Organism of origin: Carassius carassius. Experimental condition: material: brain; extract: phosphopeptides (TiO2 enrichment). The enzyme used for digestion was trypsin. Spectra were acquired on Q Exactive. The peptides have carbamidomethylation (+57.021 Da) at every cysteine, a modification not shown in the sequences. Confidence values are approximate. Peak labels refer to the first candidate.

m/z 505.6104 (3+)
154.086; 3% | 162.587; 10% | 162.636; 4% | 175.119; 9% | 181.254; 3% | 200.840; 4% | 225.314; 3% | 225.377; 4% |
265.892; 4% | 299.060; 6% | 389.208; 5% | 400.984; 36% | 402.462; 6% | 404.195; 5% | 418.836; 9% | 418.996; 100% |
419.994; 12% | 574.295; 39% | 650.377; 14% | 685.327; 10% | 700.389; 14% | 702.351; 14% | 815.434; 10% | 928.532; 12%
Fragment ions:
175.119,y_1
404.195,y_3
574.295,y_5
702.351,y_6
815.434,y_7
928.532,y_8
700.389,b_6
685.327,y_6-NH3
Peptide call: ISEKELLQGLNDR, 99%
Monoisotopic mass: 1513.8100 Da; Precursor mass error: -0.4 ppm; Cleavages seen: 6 of 12; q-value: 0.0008; Observed mass: 1513.809 Da; Order not fixed by the main ion series: I1-E5, G9-L10, N11-D12